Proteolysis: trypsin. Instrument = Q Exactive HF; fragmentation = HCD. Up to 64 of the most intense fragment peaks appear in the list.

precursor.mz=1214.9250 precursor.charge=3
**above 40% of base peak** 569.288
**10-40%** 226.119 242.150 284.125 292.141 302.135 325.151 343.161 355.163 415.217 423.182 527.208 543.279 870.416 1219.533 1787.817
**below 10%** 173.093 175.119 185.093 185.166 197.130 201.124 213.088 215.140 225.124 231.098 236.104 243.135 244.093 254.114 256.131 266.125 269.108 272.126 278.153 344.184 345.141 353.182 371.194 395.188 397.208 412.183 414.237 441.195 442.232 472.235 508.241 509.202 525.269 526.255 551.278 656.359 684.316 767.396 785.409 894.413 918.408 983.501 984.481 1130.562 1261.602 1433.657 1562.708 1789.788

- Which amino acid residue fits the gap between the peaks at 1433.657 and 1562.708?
  Gap: 129.051 | Match: glutamate (E) | Residue mass: 129.043

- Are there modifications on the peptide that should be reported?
  No modifications to list.

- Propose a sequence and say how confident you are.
  1) ATELQLEATQDLTPSSAVPQEGDMFLSVDPGHMK - 99%

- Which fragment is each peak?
  569.288 is y5, 1787.817 is y16, 284.125 is b3-H2O, 415.217 is b4, 226.119 is int. PQ, 527.208 is int. PQEGD, 343.161 is int. PSSA, 302.135 is b3, 355.163 is int. PQE, 292.141 is int. PGH, 423.182 is int. PGHM, 870.416 is y8, 242.150 is int. LQ, 543.279 is b5, 254.114 is int. PSS-H2O, 353.182 is int. ELQ-H2O, 525.269 is b5-H2O, 684.316 is y6, 442.232 is int. QLEA, 371.194 is int. ELQ, 397.208 is b4-H2O, 173.093 is b2, 983.501 is y9, 197.130 is int. VP, 225.124 is int. EL-H2O, 345.141 is int. TQD, 243.135 is int. EL, 472.235 is y4, 1261.602 is y11, 1130.562 is y10, 526.255 is b5-NH3, 272.126 is int. PSS, 185.093 is int. PS, 278.153 is y2, 894.413 is y16 2+, 1433.657 is y13, 201.124 is int. LS, 215.140 is int. LT, 269.108 is int. HM, 656.359 is b6, 231.098 is int. TE, 244.093 is int. QD, 213.088 is int. DP, 767.396 is b7-H2O, 344.184 is int. TEL, 1562.708 is y14, 412.183 is int. PQEG, 785.409 is b7

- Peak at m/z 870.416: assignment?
  The m/z 870.416 peak is y8, meaning the last 8 residues (SVDPGHMK), charge 1+.

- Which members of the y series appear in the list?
  y2, y4, y5, y6, y8, y9, y10, y11, y13, y14 and y16.